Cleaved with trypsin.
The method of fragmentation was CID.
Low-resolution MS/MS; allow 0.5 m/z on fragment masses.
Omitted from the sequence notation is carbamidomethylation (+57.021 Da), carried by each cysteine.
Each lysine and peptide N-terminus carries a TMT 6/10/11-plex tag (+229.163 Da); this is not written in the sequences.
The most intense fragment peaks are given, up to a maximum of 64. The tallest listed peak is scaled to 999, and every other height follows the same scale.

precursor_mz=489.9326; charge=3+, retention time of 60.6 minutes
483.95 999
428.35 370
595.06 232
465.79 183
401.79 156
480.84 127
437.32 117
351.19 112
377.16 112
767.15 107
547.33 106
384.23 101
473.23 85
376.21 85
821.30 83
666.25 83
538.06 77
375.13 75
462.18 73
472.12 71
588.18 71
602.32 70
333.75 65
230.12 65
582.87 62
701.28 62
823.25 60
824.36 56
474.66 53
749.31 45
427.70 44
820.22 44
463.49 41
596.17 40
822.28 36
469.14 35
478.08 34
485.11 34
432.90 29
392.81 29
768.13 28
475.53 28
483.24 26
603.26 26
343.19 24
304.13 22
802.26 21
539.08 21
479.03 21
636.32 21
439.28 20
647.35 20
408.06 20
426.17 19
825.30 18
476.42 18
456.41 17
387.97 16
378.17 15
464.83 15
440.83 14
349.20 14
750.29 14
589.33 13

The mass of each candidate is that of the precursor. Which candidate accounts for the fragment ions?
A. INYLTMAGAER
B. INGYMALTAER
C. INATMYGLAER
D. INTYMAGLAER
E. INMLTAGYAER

Chosen: E (INMLTAGYAER).

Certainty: confident, 99%
Annotation:
y_2: 304.13
y_4: 538.06
y_5: 595.06
y_6: 666.25
y_6^2: 333.75
y_7: 767.15
y_7^2: 384.23
b_1: 343.19
b_3: 588.18
b_4: 701.28
b_4^2: 351.19
b_5: 802.26
b_5^2: 401.79
b_6^2: 437.32
b_7^2: 465.79
b_8^2: 547.33
b_6-H2O^2: 428.35
precursor-H2O^3: 483.95
y_4 M+1: 539.08
b_3 M+1: 589.33
y_5 M+1: 596.17
y_7 M+1: 768.13